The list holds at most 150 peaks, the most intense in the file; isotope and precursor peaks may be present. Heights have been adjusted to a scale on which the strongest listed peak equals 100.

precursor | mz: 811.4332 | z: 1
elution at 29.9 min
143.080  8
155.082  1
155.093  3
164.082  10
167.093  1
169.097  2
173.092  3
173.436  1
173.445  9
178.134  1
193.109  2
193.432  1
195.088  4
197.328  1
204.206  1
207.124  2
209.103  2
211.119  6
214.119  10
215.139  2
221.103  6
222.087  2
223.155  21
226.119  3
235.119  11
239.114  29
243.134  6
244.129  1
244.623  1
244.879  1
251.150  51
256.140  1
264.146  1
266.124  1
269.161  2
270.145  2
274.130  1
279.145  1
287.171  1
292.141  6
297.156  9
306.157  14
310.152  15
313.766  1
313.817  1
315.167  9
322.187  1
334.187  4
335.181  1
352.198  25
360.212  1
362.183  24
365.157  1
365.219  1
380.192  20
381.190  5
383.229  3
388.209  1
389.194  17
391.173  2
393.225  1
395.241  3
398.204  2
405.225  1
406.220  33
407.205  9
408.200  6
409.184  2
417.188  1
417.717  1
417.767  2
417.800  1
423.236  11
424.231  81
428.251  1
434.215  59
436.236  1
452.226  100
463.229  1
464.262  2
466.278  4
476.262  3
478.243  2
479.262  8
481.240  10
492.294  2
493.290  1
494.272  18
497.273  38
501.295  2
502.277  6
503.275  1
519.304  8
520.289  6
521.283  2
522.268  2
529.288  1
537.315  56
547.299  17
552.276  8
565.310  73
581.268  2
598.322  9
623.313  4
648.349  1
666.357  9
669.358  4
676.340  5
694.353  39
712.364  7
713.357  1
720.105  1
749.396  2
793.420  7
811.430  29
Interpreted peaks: 143.08 (b2), 214.12 (b3), 226.12 (internal-AAT-18), 244.13 (internal-AAT), 287.17 (a4), 292.14 (internal-ATH-18), 297.16 (b4-18), 310.15 (internal-ATH), 315.17 (b4), 334.19 (internal-THL-18), 352.20 (internal-THL), 360.21 (y3), 362.18 (internal-HLE-18), 380.19 (internal-HLE), 381.19 (internal-AATH), 423.24 (internal-ATHL), 424.23 (a5), 434.22 (b5-18), 452.23 (b5), 479.26 (y4-18), 481.24 (internal-THLE), 497.27 (y4), 537.32 (a6), 547.30 (b6-18), 565.31 (b6), 598.32 (y5), 666.36 (a7), 669.36 (y6), 676.34 (b7-18), 694.35 (b7), 793.42 (precursor-18), 811.43 (precursor)
Top candidate: AAATHLEV (prob. 99%)
PTMs: none
Chemical formula: C35H58N10O12
Theoretical neutral mass: 810.4236 Da
Error: +2.9 ppm
Explained intensity: 65%
Species: Homo sapiens

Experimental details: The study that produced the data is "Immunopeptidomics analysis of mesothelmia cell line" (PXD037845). Sample source (organism): Homo sapiens. A protease was not used on the sample before the peptides were measured. Instrument = Orbitrap Fusion.